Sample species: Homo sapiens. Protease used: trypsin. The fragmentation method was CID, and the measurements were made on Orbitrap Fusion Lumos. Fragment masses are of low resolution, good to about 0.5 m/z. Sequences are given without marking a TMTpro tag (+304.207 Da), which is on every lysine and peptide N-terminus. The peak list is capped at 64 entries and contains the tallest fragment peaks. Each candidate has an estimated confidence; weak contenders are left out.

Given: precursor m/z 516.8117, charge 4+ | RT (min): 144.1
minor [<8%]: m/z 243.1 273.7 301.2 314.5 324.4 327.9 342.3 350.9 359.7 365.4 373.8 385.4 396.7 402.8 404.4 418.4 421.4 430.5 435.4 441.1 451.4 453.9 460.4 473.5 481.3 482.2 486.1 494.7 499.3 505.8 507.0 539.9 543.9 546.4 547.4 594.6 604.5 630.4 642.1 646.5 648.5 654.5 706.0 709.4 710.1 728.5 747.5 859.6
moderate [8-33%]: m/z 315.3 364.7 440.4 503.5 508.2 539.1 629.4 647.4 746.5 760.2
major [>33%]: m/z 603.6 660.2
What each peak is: 327.9 (y(5)++), 453.9 (y(7)++), 503.5 (y(8)++), 539.1 (y(9)++), 603.6 (y(10)++), 660.2 (y(11)++), 440.4 (y(11)+++), 709.4 (y(12)++), 760.2 (y(13)++), 418.4 (b(1)), 546.4 (b(2)), 647.4 (b(3)), 746.5 (b(4)), 706.0 (b(10)++), 629.4 (b(3)-H2O), 547.4 (b(2) M+1), 747.5 (b(4) M+1)
Peptide: LQTVLEAVHDLLRPR - 99%
PTMs: only the fixed ones
Elemental formula: C86[13C]7H159N25[15N]2O25
Matched intensity: 67%
Bond coverage: 9 of 14
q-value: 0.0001
Protein match: Beta-parvin (PARVB, Q9HBI1)
Location: 149-163
Observed mass: 2063.218 Da